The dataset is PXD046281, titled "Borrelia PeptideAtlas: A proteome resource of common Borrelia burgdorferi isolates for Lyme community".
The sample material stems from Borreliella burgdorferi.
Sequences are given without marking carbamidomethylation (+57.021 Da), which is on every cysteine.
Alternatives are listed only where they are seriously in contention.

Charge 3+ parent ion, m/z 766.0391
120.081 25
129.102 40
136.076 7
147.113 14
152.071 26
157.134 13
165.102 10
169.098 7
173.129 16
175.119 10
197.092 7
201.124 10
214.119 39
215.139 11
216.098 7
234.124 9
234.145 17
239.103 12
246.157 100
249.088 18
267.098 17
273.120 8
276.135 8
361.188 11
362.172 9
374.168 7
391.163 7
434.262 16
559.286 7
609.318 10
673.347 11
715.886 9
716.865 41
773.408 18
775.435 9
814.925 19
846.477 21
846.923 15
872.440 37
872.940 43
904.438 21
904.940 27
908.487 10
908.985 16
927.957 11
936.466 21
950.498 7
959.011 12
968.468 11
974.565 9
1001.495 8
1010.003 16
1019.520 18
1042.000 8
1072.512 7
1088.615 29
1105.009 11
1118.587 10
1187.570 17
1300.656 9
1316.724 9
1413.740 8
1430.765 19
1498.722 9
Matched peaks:
120.081	imm. F
175.119	y1+
197.092	b2-NH3+
214.119	b2+
216.098	int. SGA
246.157	y2+
361.188	b3+
391.163	int. FQD
559.286	y5+
609.318	y12++
673.347	y13++
716.865	y14++
773.408	y15++
814.925	y16-CH4SO++
846.923	y16++
872.440	y17-CH4SO++
872.940	y17-CH4SO++ M+1
904.438	y17++
904.940	y17++ M+1
968.468	b18++
1010.003	y19-CH4SO++
1042.000	y19++
Match: VNFQDM(ox)ISQSISGASRPTDAR
How sure: confident, 99%
Mods: oxidation on M6
Molecular formula: C94H154N30O35S
Theoretical neutral mass: 2295.0914 Da
Mass error: +1.8 ppm
Share of listed intensity explained: 47%